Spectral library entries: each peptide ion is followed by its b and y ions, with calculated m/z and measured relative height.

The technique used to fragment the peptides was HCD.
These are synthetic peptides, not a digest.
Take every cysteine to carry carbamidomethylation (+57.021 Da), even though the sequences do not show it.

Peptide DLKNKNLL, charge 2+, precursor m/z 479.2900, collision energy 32
1) 132.102|36 <y1>
2) 229.118|35 <b2>
3) 245.186|39 <y2>
4) 357.201|46 <b6^2+>
5) 359.229|5 <y3>
6) 365.235|72 <y6^2+>
7) 413.743|43 <b7^2+>
8) 421.777|66 <y7^2+>
9) 471.256|39 <b4>
10) 487.324|22 <y4>
11) 599.351|68 <b5>
12) 601.367|66 <y5>
13) 713.394|49 <b6>
14) 729.462|100 <y6>
15) 826.478|12 <b7>

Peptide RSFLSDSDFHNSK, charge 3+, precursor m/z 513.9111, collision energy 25
1) 147.113|9 <y1>
2) 234.145|11 <y2>
3) 243.127|13 <y4^2+>
4) 244.140|2 <b2>
5) 252.650|8 <b4^2+>
6) 296.166|6 <b5^2+>
7) 316.661|72 <y5^2+>
8) 348.188|28 <y3>
9) 353.680|3 <b6^2+>
10) 374.175|15 <y6^2+>
11) 391.209|53 <b3>
12) 397.196|4 <b7^2+>
13) 417.691|100 <y7^2+>
14) 454.709|3 <b8^2+>
15) 475.204|19 <y8^2+>
16) 485.247|46 <y4>
17) 504.293|69 <b4>
18) 518.720|22 <y9^2+>
19) 575.262|2 <y10^2+>
20) 591.325|28 <b5>
21) 596.773|17 <b10^2+>
22) 632.315|37 <y5>
23) 653.794|17 <b11^2+>
24) 692.312|3 <y12^2+>
25) 697.310|18 <b12^2+>
26) 706.352|78 <b6>
27) 747.342|26 <y6>
28) 793.384|9 <b7>
29) 834.374|23 <y7>
30) 908.411|49 <b8>
31) 949.401|14 <y8>
32) 1036.433|11 <y9>
33) 1055.479|12 <b9>

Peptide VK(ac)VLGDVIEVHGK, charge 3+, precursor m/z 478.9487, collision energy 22
1) 204.134|8 <y2>
2) 270.181|52 <b2>
3) 285.156|7 <y5^2+>
4) 327.695|1 <b6^2+>
5) 341.193|12 <y3>
6) 341.698|40 <y6^2+>
7) 369.250|19 <b3>
8) 377.229|5 <b7^2+>
9) 391.232|27 <y7^2+>
10) 433.771|9 <b8^2+>
11) 440.262|25 <y4>
12) 448.745|3 <y8^2+>
13) 477.256|15 <y9^2+>
14) 482.334|8 <b4>
15) 498.292|4 <b9^2+>
16) 533.798|31 <y10^2+>
17) 539.355|5 <b5>
18) 569.304|92 <y5>
19) 583.332|100 <y11^2+>
20) 616.356|6 <b11^2+>
21) 654.382|67 <b6>
22) 668.385|29 <y12^2+>
23) 682.388|58 <y6>
24) 753.451|58 <b7>
25) 781.457|5 <y7>
26) 866.535|3 <b8>
27) 896.484|1 <y8>
28) 953.505|13 <y9>
29) 1066.589|3 <y10>

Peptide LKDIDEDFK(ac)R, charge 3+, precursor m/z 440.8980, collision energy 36
1) 175.119|57 <y1>
2) 242.186|16 <b2>
3) 246.650|11 <y3^2+>
4) 293.166|3 <b5^2+>
5) 345.224|81 <y2>
6) 357.213|34 <b3>
7) 470.297|6 <b4>
8) 492.293|100 <y3>
9) 585.324|11 <b5>
10) 604.301|2 <y9^2+>
11) 607.320|55 <y4>
12) 736.362|16 <y5>
13) 829.394|2 <b7>
14) 851.389|8 <y6>
15) 964.473|3 <y7>
16) 1079.500|5 <y8>

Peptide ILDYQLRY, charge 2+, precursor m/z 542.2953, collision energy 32
1) 182.081|2 <y1>
2) 227.175|11 <b2>
3) 338.182|3 <y2>
4) 342.202|5 <b3>
5) 451.266|5 <y3>
6) 579.325|11 <y4>
7) 742.388|33 <y5>
8) 857.415|100 <y6>
9) 970.499|36 <y7>

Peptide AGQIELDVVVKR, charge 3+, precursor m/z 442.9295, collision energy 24
1) 129.066|23 <b2>
2) 175.119|24 <y1>
3) 251.179|1 <y4^2+>
4) 257.124|35 <b3>
5) 300.713|11 <y5^2+>
6) 303.214|3 <y2>
7) 358.227|7 <y6^2+>
8) 370.208|6 <b4>
9) 402.282|8 <y3>
10) 414.769|27 <y7^2+>
11) 479.290|75 <y8^2+>
12) 499.251|2 <b5>
13) 501.351|8 <y4>
14) 535.832|100 <y9^2+>
15) 599.861|19 <y10^2+>
16) 628.372|29 <y11^2+>
17) 715.446|5 <y6>
18) 828.530|4 <y7>
19) 957.573|2 <y8>

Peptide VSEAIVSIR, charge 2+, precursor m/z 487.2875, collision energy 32
1) 175.119|21 <y1>
2) 187.108|34 <b2>
3) 288.203|7 <y2>
4) 316.150|10 <b3>
5) 375.235|39 <y3>
6) 387.187|13 <b4>
7) 474.303|88 <y4>
8) 500.271|4 <b5>
9) 587.388|65 <y5>
10) 658.425|100 <y6>
11) 787.467|88 <y7>
12) 874.499|100 <y8>